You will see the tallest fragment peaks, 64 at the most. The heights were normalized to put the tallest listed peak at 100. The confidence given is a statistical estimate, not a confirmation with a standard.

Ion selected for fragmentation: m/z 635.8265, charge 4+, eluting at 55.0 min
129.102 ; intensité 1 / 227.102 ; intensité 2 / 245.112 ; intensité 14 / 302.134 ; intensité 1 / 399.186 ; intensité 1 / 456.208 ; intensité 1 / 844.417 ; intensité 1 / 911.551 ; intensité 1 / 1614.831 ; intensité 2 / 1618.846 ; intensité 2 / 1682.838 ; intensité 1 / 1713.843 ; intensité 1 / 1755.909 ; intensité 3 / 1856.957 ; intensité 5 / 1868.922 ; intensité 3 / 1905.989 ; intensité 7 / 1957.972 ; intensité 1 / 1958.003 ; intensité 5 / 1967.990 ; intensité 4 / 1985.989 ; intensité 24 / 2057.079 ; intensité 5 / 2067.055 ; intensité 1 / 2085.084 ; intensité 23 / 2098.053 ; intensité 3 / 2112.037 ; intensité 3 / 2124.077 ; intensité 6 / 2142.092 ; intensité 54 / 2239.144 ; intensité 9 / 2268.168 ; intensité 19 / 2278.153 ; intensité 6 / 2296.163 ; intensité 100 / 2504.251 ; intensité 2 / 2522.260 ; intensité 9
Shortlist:
1) ALDKWTEYRITAVAHTEVGPGPE | 90%
PTMs: none | Chemical formula: C114H174N30O36 | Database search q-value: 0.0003 | Protein: protein-tyrosine-phosphatase (PTPRS, E1BIU8) | Order taken from the database: A1-E7, Y8-A14, P22-E23
Fragment matches: y2 +PE 245.112, y3 +G 302.134, y4 +P 399.186, y5 +G 456.208, b7 844.417, b14 1618.846, b15 +H 1755.909, b16 +T 1856.957, b17 +E 1985.989, b18 +V 2085.084, b19 +G 2142.092, b20 +P 2239.144, b21 +G 2296.163, y2-H2O 227.102, b17-H2O 1967.990, b18-H2O 2067.055, b19-H2O 2124.077, b21-H2O 2278.153, a17 1958.003, a18 2057.079, a21 2268.168

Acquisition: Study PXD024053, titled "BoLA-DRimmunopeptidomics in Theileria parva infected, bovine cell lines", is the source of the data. Origin (species): Bos taurus. Take into account that no protease digestion was applied to these peptides.